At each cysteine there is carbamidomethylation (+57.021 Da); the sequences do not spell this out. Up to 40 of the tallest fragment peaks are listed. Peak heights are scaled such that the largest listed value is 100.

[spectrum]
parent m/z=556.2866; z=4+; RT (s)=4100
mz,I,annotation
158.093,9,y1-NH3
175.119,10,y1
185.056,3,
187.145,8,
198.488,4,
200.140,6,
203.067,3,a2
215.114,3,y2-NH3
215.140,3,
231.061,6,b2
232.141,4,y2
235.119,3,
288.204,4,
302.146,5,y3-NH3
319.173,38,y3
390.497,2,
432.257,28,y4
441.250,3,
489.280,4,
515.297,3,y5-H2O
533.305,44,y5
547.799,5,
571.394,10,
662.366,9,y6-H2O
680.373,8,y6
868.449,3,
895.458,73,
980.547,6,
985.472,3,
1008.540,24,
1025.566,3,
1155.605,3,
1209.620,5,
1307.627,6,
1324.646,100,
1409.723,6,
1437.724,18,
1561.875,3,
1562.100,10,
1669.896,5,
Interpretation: DDQKPFLMPIEDIFTISGR (90%)
Mass error: +3.8 ppm; Measured neutral mass: 2221.117 Da; Order taken from the database: Q3-I13

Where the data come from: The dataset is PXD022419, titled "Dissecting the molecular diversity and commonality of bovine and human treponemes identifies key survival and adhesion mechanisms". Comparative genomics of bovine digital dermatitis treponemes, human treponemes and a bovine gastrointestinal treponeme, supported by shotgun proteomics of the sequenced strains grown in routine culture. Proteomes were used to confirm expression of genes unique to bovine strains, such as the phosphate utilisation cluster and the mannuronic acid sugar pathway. Recorded for this sample: organism: Treponema phagedenis; material: cell pellet. Protease used: trypsin. Recorded on Q Exactive.